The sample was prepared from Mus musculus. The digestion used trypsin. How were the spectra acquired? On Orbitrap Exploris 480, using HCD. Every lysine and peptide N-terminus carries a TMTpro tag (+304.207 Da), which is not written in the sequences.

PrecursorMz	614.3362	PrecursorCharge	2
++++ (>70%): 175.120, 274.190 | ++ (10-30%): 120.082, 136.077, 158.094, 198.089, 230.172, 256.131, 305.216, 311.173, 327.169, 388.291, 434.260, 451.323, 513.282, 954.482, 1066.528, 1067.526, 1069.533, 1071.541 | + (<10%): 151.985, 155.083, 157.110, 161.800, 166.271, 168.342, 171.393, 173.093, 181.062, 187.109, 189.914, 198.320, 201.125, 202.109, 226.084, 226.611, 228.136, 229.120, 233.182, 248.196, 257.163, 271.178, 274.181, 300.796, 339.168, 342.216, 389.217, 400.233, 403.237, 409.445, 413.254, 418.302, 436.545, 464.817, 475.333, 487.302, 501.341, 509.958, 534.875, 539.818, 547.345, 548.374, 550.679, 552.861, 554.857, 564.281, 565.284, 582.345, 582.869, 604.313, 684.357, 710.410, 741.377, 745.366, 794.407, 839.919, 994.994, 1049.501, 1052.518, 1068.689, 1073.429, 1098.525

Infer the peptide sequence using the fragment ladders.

The precursor at m/z 614.3362, charge 2+, has a neutral mass of 1226.658 Da.

From a start of water plus a proton (19.018), the y ions read from the C-terminal end:
y1 175.120: +156.102 = R
y2 274.190: +99.070 = V
y3 389.217: +115.027 = D
y 794.407: +405.190 = a gap that this step does not resolve
From the final y ion to the full peptide (MH+): 433.26 = E with the terminal +304.21

b series (read from the N-terminus; start 1.007, a proton):
b1 434.260: +433.253 = E with the terminal +304.21
b2 547.345: +113.085 = L/I
b3 710.410: +163.065 = Y
b5 954.482: +244.072 = maybe D + E, or M(+15.99) + P; order not shown
Spacing between the final b ion and MH+ minus water: 255.17 = maybe R + V; order not shown

Given the precursor mass, the b ion at 710.410 and the y ion at 389.217 break bonds that are 129.05 apart: E

Peptide matched to the spectrum: ELYEDVR, computed mass 1226.647 Da. Telling L from I takes more than these masses.

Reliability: secure, 98%
Marked peaks:
y1: 175.120
y2: 274.190
b5: 954.482
y1-NH3: 158.094
tag ion: 305.216
Y immonium: 136.077
b1: 434.260
b2: 547.345
y6: 794.407
y2-NH3: 257.163
b3: 710.410
y3: 389.217
y1-H2O: 157.110